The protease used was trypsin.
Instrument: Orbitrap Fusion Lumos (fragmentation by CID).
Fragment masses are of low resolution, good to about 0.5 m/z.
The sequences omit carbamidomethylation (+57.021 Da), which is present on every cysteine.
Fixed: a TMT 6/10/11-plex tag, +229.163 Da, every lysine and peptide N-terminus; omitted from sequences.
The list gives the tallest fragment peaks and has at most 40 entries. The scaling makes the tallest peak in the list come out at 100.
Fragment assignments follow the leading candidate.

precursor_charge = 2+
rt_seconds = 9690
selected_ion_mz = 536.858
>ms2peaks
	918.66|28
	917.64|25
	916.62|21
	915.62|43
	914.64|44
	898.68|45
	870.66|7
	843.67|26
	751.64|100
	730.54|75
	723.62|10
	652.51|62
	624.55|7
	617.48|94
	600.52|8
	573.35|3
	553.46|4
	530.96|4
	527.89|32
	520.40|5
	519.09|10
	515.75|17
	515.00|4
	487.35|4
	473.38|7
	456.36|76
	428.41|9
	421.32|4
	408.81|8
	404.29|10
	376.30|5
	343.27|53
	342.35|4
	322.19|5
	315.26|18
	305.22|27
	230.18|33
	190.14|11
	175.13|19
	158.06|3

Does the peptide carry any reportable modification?
None.

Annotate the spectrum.
mz,ion
175.13,y1
322.19,y2
421.32,y3
520.40,y4
617.48,y5
730.54,y6
343.27,b1
456.36,b2
553.46,b3
652.51,b4
751.64,b5
898.68,b6
158.06,y1-NH3
305.22,y2-NH3
404.29,y3-NH3
600.52,y5-NH3
315.26,a1
428.41,a2
624.55,a4
723.62,a5
870.66,a6
527.89,prec-H2O^2

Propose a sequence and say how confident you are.
  LLPVVFR: 99%